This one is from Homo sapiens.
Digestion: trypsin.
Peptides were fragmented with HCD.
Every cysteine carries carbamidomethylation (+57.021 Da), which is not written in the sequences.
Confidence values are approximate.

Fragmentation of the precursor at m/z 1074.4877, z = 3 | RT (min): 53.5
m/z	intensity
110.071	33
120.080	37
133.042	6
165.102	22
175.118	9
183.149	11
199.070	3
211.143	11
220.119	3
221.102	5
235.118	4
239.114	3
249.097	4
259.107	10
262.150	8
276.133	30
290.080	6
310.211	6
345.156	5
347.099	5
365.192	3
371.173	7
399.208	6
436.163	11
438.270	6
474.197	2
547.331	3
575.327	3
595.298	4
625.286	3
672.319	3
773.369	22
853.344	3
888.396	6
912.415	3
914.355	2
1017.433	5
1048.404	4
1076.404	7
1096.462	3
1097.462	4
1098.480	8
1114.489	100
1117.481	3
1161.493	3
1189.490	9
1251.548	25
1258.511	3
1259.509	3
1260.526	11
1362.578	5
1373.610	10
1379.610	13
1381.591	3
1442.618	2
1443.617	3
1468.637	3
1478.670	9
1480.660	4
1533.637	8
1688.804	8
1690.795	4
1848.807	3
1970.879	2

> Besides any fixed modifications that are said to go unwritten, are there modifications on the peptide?
No, none to report.

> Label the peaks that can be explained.
y(1) (175.118) | y(2) (262.150) | y(3) (399.208) | y(5) (672.319) | y(6) (773.369) | y(7) (888.396) | y(8) (1017.433) | y(9) (1114.489) | y(10) (1251.548) | y(11) (1379.610) | y(12) (1478.670) | y(14) (1688.804) | b(2) (276.133) | b(3) (436.163) | b(9) (1076.404) | b(10) (1189.490) | b(11) (1260.526) | b(12) (1373.610) | b(13) (1533.637) | b(25)^2 (1480.660) | y(9)-NH3 (1097.462) | y(11)-NH3 (1362.578) | b(2)-NH3 (259.107) | a(9) (1048.404) | a(10) (1161.493) | internal PI-CO (183.149) | internal PI (211.143) | internal TH-H2O (221.102) | internal HP (235.118) | internal TH (239.114) | internal CE (290.080) | internal PIV (310.211) | internal ALC (345.156) | internal CEG (347.099) | internal VQH (365.192) | internal LCP (371.173) | internal PIVQ (438.270) | internal PIVQH (575.327) | Imm-H (110.071) | Imm-F (120.080) | Imm-C(cam) (133.042)

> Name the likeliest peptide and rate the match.
1. FQCEGSETHLALCPIVQHPEDTCIHSR, probability 99%

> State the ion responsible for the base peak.
What appears at m/z 1114.489 is y(9), namely the last 9 residues (PEDTCIHSR), charge 1+.

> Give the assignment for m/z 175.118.
Peak m/z 175.118 -> y(1): the last residue (R), charge 1+.

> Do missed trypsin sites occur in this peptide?
Missed sites: 0.

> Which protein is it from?
Scavenger receptor cysteine-rich type 1 protein M160 (CD163L1, Q9NR16), residues 862 to 888.